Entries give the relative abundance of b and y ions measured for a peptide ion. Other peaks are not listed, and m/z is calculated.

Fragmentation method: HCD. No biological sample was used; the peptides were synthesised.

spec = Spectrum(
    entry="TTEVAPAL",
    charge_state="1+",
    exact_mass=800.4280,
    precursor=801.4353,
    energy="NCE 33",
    data=[(203.10, 100, "b2"), (203.14, 80, "y2"), (300.19, 1000, "y3"), (332.15, 360, "b3"), (371.23, 230, "y4"), (431.21, 240, "b4"), (502.25, 60, "b5"), (599.30, 10, "b6")]
)

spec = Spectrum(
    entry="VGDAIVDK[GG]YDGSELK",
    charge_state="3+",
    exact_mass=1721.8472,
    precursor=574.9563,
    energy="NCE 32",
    data=[(147.11, 360, "y1"), (157.10, 430, "b2"), (260.20, 440, "y2"), (272.12, 650, "b3"), (343.16, 550, "b4"), (456.25, 330, "b5"), (476.27, 100, "y4"), (527.26, 240, "y8 2+"), (533.29, 810, "y5"), (555.31, 40, "b6"), (584.78, 250, "y9 2+"), (634.31, 340, "y10 2+"), (648.32, 840, "y6"), (690.85, 120, "y11 2+"), (726.37, 60, "y12 2+"), (783.89, 70, "y13 2+"), (811.38, 1000, "y7"), (812.40, 420, "y14 2+"), (912.48, 30, "b8"), (1053.52, 270, "y8"), (1168.55, 730, "y9"), (1267.62, 600, "y10"), (1380.70, 40, "y11")]
)

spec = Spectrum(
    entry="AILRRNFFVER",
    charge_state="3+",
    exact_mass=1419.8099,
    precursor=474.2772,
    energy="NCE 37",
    data=[(175.12, 1000, "y1"), (185.13, 600, "b2"), (304.16, 200, "y2"), (305.71, 200, "b5 2+"), (362.73, 120, "b6 2+"), (403.23, 520, "y3"), (436.27, 200, "b7 2+"), (484.26, 240, "y7 2+"), (509.80, 440, "b8 2+"), (550.30, 480, "y4"), (559.34, 200, "b9 2+"), (618.85, 80, "y9 2+"), (623.86, 360, "b10 2+"), (697.37, 320, "y5"), (811.41, 280, "y6")]
)

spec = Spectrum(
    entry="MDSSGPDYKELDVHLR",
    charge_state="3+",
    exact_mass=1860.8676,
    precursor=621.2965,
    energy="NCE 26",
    data=[(175.12, 20, "y1"), (213.13, 10, "y3 2+"), (247.07, 300, "b2"), (262.67, 60, "y4 2+"), (334.11, 60, "b3"), (376.72, 10, "y6 2+"), (421.14, 20, "b4"), (425.26, 20, "y3"), (505.29, 10, "y8 2+"), (524.33, 100, "y4"), (586.82, 160, "y9 2+"), (639.36, 90, "y5"), (692.86, 210, "y11 2+"), (721.38, 410, "y12 2+"), (752.44, 60, "y6"), (764.89, 220, "y13 2+"), (808.41, 1000, "y14 2+"), (865.92, 910, "y15 2+"), (881.48, 90, "y7"), (1009.58, 20, "y8"), (1172.64, 20, "y9"), (1338.55, 10, "b12")]
)

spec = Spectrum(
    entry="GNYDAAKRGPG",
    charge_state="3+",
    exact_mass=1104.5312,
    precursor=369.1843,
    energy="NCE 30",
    data=[(172.07, 130, "b2"), (173.09, 80, "y2"), (230.11, 40, "y3"), (257.66, 120, "y5 2+"), (293.18, 350, "y6 2+"), (328.70, 1000, "y7 2+"), (386.21, 920, "y4"), (467.74, 480, "y9 2+"), (514.31, 380, "y5"), (524.76, 30, "y10 2+"), (585.35, 410, "y6"), (656.38, 390, "y7"), (771.41, 190, "y8")]
)

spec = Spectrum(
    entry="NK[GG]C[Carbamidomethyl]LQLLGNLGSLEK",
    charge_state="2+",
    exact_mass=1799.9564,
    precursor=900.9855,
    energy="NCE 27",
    data=[(147.11, 80, "y1"), (276.16, 90, "y2"), (357.19, 570, "b2"), (389.24, 60, "y3"), (476.27, 90, "y4"), (517.22, 250, "b3"), (533.29, 230, "y5"), (630.30, 180, "b4"), (646.38, 150, "y6"), (758.36, 230, "b5"), (760.42, 130, "y7"), (817.44, 1000, "y8"), (827.93, 30, "b14 2+"), (843.96, 420, "y14 2+"), (871.45, 220, "b6"), (930.53, 640, "y9"), (984.53, 350, "b7"), (1041.55, 50, "b8"), (1043.61, 520, "y10"), (1155.59, 80, "b9"), (1171.67, 380, "y11"), (1268.68, 90, "b10"), (1284.75, 330, "y12"), (1412.73, 30, "b12"), (1444.78, 660, "y13")]
)

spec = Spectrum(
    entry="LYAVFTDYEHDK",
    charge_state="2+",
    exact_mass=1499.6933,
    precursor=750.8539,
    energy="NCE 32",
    data=[(147.11, 20, "y1"), (262.14, 70, "y2"), (277.15, 960, "b2"), (348.19, 760, "b3"), (399.20, 370, "y3"), (447.26, 40, "b4"), (454.19, 20, "y7 2+"), (527.73, 110, "y8 2+"), (528.24, 130, "y4"), (577.26, 40, "y9 2+"), (612.78, 50, "y10 2+"), (691.30, 280, "y5"), (694.31, 30, "y11 2+"), (806.33, 190, "y6"), (907.38, 490, "y7"), (1054.45, 1000, "y8"), (1153.52, 350, "y9"), (1224.55, 600, "y10"), (1387.62, 60, "y11")]
)